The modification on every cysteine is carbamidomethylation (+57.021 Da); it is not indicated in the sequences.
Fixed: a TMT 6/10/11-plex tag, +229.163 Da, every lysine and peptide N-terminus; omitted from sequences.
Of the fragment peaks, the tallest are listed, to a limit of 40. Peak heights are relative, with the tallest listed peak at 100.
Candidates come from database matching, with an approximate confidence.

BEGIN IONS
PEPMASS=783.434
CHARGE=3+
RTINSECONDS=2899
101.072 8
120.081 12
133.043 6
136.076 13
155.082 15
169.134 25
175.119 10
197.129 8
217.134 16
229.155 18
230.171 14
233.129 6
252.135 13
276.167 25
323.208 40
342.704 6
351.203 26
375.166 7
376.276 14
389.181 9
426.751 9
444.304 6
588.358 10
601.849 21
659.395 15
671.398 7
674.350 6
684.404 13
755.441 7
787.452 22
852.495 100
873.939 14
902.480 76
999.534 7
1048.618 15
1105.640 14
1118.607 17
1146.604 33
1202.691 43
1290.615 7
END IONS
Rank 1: TLSGAQDPFPGPVPAPLEVAR
ID confidence: near certain
Close rivals: nothing close
PTMs: only the fixed ones
Intensity explained: 74%
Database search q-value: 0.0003
Protein: WD repeat domain 46 (Wdr46, A0A8J8XQ12)
Position in protein: 119-139
Species: Rattus norvegicus
Observed mass: 2347.280 Da
Order taken from the database: T1-L2, S3-G4, P12-V13, P16-A20
Annotated peaks: 852.495 (y8); 902.480 (b7); 1202.691 (y12); 1146.604 (b9); 351.203 (int PGPV); 169.134 (int PV-28); 787.452 (b6); 601.849 (y12^2); 1118.607 (a9); 1048.618 (y10); 155.082 (int PG); 659.395 (b5); 230.171 (whole tag); 1105.640 (y11); 684.404 (y6); 252.135 (int PGP); 120.081 (immonium F); 588.358 (b4); 175.119 (y1); 426.751 (y8^2); 101.072 (immonium Q); 197.129 (int PV); 755.441 (y7); 999.534 (b8); 342.704 (y6^2); 444.304 (b2)

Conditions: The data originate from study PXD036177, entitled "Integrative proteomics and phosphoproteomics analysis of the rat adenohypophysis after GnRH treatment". organism=Rattus norvegicus. Recorded for this sample: material: adenohypophysis; multiplexed conditions: negative control and GnRH (gonadorelin) treated. Digest: trypsin. Instrument: Q Exactive HF (fragmentation by HCD).